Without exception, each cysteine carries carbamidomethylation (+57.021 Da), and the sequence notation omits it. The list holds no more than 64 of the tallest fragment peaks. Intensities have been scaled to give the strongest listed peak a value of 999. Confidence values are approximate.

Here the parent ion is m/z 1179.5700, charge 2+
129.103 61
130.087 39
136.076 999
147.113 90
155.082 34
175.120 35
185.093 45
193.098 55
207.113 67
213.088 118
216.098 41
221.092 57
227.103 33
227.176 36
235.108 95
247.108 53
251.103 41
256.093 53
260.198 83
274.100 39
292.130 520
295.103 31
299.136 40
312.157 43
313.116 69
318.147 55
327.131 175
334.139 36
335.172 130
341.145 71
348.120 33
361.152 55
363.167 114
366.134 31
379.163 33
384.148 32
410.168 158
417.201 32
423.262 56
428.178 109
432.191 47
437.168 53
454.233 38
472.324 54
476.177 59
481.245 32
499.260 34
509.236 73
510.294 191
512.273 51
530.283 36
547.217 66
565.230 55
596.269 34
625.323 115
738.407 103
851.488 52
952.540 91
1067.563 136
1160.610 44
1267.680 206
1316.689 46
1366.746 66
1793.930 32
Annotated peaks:
ion	m/z
y_1	147.113
y_2	260.198
y_3	423.262
y_4	510.294
y_5	625.323
y_6	738.407
y_7	851.488
y_8	952.540
y_9	1067.563
y_11	1267.680
y_12	1366.746
y_16	1793.930
b_3	292.130
b_4	363.167
b_6	565.230
y_1-18	129.103
y_1-17	130.087
b_5-18	432.191
b_6-18	547.217
a_4	335.172
internal-DP-28	185.093
internal-GY-28	193.098
internal-YA-28	207.113
internal-DP	213.088
internal-NT	216.098
internal-GY	221.092
internal-LL	227.176
internal-YA	235.108
internal-SY	251.103
internal-PDN	327.131
internal-DSY-18	348.120
internal-DSY	366.134
internal-GYAS	379.163
internal-SIDT	417.201
internal-PDNT	428.178
internal-YASD	437.168
Y immonium	136.076
Candidate: AGYASDPDNTVSIDTLLDSYIK
ID confidence: very high, 99%
Close rivals: none in contention
Modified residues: none; Formula: C103H160N24O39; Monoisotopic mass: 2357.1275 Da; Bond coverage: 14 of 21; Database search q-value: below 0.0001; Protein: 5-methyltetrahydropteroyltriglutamate-homocysteine methyltransferase (NCU08434, Q1K8P1); Protein positions: 221-242; Taxon: Neurospora crassa; Precursor neutral mass: 2357.125 Da; Residues the ladder does not order: A1-Y3, S5-D6, P7-T10, S12-I13

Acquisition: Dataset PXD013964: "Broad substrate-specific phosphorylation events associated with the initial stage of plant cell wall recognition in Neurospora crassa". The sample is from Neurospora crassa. Sample conditions: strain: FGSC 2489; genotype: wild type; medium: Vogel's salts, pre-grown on 2% sucrose; treatment: cellobiose; dose: 0.5%; time: 2 minute. The peptides come from proteins digested with trypsin. The mass spectrometer was Q Exactive.